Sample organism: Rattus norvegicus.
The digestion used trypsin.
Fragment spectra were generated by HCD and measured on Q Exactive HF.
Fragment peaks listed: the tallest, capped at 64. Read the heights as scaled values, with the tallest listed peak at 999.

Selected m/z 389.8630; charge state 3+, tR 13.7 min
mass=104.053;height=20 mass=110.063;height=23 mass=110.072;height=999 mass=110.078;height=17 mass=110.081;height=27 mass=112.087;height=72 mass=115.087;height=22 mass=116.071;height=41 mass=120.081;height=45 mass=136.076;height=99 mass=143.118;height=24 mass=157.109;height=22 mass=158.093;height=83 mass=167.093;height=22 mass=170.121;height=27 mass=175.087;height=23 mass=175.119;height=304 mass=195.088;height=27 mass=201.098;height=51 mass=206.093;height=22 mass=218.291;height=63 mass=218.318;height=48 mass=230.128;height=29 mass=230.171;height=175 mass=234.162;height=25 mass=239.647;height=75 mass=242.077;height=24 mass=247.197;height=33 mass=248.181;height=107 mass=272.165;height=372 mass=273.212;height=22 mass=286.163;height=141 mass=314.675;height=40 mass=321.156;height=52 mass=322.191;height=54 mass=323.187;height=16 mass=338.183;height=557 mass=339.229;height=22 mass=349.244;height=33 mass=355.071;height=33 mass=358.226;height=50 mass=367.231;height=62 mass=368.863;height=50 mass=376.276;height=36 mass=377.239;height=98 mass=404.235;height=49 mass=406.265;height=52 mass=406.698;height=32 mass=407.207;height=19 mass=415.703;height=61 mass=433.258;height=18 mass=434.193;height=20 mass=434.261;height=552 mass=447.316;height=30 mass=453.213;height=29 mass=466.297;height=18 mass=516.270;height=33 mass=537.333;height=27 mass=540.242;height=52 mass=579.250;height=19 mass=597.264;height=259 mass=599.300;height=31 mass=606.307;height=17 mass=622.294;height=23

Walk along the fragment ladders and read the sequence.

Precursor m/z = 389.8630, charge = 3+, neutral mass = 1166.567 Da.

Stepping through the y ions from the C-terminus, beginning from water plus a proton (19.018):
y1 175.119: +156.101 = R
y2 338.183: +163.064 = Y
y3 453.213: +115.030 = D
y4 540.242: +87.029 = S
y5 597.264: +57.022 = G
Beyond the last y ion, up to the whole peptide (MH+): 570.31 = an unread stretch

For the b series, read from the N-terminus and start from a proton (1.007):
b1 377.239: +376.232 = F with the terminal +229.16
b2 434.261: +57.022 = G

The complement of y 597.264 lies 137.06 from b 434.261: H

So the match is [+229.1629]-FGHGSDYR, and its mass works out to 1166.567 Da.

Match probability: 99%
Annotation: 175.119 = y1 +R, 338.183 = y2 +Y, 453.213 = y3 +D, 540.242 = y4 +S, 597.264 = y5 +G, 377.239 = b1 +[+229.1629]-F, 434.261 = b2 +G, 286.163 = b3²⁺ +H, 314.675 = b4²⁺ +G, 415.703 = b6²⁺ +SD, 157.109 = y1-H2O, 158.093 = y1-NH3, 321.156 = y2-NH3, 579.250 = y5-H2O, 406.698 = b6-H2O²⁺, 349.244 = a1, 406.265 = a2, 167.093 = int GH-CO, 195.088 = int GH, 110.072 = imm H, 112.087 = imm R-NH3, 120.081 = imm F, 136.076 = imm Y, 230.171 = tag ion